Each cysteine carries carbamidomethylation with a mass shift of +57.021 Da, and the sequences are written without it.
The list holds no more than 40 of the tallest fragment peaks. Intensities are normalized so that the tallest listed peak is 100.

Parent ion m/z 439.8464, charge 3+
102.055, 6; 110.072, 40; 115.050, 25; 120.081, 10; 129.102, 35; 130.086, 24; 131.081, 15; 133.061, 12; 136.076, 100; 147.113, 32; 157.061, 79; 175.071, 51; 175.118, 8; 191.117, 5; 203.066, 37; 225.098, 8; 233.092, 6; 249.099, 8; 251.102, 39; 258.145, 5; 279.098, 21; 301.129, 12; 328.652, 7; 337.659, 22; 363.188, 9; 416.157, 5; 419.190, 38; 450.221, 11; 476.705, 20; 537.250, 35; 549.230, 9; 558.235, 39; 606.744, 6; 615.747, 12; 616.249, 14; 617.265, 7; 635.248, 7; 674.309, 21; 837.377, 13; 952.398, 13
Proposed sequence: SDYDYHSSSEK
Chance of being right: 99%
Alternatives: n/a
Modified residues: none | Mass error: +1.3 ppm | Protein: Tight junction protein 2 (TJP2, Q9UDY2) | Position in protein: 424-434 | Species: Homo sapiens | Order not fixed by the main ion series: S9-E10
Fragment matches: 102.055 E immonium | 110.072 H immonium | 129.102 y_1-H2O | 130.086 y_1-NH3 | 136.076 Y immonium | 147.113 y_1 | 175.071 a_2 | 203.066 b_2 | 225.098 int(HS) | 251.102 int(DY-CO) | 258.145 y_2-H2O | 279.098 int(DY) | 301.129 int(YH) | 328.652 y_6-H2O++ | 337.659 y_6++ | 363.188 y_3 | 416.157 int(DYH) | 419.190 y_7++ | 450.221 y_4 | 476.705 y_8++ | 537.250 y_5 | 549.230 y_9-H2O++ | 558.235 y_9++ | 606.744 y_10-H2O++ | 615.747 y_10++ | 616.249 y_10++ isotope | 674.309 y_6 | 837.377 y_7 | 952.398 y_8

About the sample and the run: The sample was taken from Homo sapiens. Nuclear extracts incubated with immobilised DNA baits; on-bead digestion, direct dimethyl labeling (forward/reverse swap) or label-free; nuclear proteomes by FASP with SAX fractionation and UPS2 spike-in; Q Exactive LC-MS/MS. Sample conditions: material: peripheral blood mononuclear cell nuclear extract; treatment: none (nuclear proteome); extract: nuclear extract, FASP digest; method: label-free, SAX fractionation; fraction: SAX pH 6. Tandem mass spectra were obtained by HCD.